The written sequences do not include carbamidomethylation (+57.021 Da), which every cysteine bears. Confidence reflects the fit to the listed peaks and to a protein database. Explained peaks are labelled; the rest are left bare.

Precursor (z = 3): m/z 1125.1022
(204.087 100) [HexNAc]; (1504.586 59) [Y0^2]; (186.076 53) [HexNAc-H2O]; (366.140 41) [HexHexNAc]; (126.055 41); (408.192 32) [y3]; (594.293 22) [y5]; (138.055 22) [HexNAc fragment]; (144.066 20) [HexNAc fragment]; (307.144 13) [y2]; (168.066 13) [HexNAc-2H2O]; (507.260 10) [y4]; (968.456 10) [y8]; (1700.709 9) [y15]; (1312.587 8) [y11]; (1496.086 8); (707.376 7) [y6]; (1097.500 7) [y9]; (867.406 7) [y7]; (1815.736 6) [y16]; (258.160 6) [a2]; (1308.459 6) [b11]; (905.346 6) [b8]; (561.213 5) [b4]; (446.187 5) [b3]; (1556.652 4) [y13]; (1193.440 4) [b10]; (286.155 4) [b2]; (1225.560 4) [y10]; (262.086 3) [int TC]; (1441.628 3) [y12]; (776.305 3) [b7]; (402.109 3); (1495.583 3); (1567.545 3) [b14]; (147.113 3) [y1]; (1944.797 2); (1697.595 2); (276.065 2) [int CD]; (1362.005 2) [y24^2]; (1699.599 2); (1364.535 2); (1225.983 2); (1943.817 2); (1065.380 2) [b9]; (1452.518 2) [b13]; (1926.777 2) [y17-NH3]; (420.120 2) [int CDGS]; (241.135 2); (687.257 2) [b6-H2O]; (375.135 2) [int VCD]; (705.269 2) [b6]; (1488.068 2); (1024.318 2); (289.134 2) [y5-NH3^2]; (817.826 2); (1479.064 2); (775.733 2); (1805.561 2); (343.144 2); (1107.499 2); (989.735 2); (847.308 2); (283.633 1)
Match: WVCDGSAECQDGSDESQETCLSVTCK with O-linked sugar of composition HexNAc1Hex1 (+365.132 Da); the site is not settled
How sure: strong, 90%

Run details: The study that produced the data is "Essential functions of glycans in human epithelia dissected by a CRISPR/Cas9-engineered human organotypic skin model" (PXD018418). Sampled organism(s): Homo sapiens. Recorded for this sample: run type: fraction series; strain: N/TERT-1 keratinocytes; material: cells; medium: Keratinocyte Serum-free Medium; extract: Jacalin LWAC O-GalNAc glycopeptide enrichment after neuraminidase; fraction: high pH fraction 4. Proteins were cut into peptides with trypsin. MS/MS acquired on Orbitrap Fusion Lumos.